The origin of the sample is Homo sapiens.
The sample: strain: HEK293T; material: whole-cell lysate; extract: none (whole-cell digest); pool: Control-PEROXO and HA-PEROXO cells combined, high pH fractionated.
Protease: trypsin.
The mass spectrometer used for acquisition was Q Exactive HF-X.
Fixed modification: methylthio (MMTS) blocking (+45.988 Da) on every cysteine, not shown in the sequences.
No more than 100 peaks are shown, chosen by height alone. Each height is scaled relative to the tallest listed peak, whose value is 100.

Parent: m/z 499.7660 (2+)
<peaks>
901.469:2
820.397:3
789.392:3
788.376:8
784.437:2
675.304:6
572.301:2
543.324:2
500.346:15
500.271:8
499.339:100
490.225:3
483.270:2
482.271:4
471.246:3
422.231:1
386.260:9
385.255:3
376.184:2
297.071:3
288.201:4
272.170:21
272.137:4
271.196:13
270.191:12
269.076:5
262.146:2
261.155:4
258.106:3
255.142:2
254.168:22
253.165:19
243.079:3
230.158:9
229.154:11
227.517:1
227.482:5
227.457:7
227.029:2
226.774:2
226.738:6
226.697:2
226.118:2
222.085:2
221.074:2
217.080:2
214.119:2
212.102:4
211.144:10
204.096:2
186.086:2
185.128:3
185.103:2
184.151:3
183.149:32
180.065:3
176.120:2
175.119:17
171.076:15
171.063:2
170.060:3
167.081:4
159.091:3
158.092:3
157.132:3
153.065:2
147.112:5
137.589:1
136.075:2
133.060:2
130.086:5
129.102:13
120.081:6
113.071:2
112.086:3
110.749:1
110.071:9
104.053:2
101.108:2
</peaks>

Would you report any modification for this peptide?
No, there is none to report.

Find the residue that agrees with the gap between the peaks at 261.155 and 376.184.
The separation is 115.029, consistent with aspartate (D) at residue mass 115.027.

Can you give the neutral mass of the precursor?
The calculation (m/z − 1.00728) × 2 returns 997.517 Da.

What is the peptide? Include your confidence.
* PILGQNDNK (prob. 0.99)

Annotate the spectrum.
- y1 +K, 147.112
- y2 +N, 261.155
- y3 +D, 376.184
- y4 +N, 490.225
- y6 +GQ, 675.304
- y7 +L, 788.376
- y8 +I, 901.469
- b2 +PI, 211.144
- y1-H2O, 129.102
- y1-NH3, 130.086
- a2, 183.149
- imm. K, 101.108
- a2 iso1, 184.151

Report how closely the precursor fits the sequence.
By calculation the m/z is 499.7669, which means an error of -1.8 ppm.